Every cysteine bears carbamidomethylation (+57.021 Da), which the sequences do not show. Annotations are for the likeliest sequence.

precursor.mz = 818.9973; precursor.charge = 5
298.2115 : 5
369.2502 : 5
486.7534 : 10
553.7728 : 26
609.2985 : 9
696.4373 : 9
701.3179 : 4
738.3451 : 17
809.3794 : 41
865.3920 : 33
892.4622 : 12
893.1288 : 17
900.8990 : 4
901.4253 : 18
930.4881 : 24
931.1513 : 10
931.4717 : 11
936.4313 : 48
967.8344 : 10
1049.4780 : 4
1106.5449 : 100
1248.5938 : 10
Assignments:
y10++ 553.7728
y5 609.2985
b13++ 701.3179
y6 738.3451
y7 809.3794
b17++ 865.3920
b18++ 900.8990
b19++ 936.4313
b21++ 1049.4780
y10 1106.5449
Peptide candidates:
* CAGFIHKGNEGVMVGGDAAPELTEAFLAAAPSIAEAYEAR [0.60]
Precursor neutral mass: 4089.950 Da

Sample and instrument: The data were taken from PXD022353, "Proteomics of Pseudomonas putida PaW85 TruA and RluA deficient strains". The sample comes from Pseudomonas putida KT2440. Conditions of this sample: strain: PaW85 (KT2440 isogenic); material: whole cells; genotype: truA deletion; medium: M9 glucose + casamino acids; time: mid-log phase. The digesting enzyme was trypsin. Acquired on LTQ Orbitrap XL.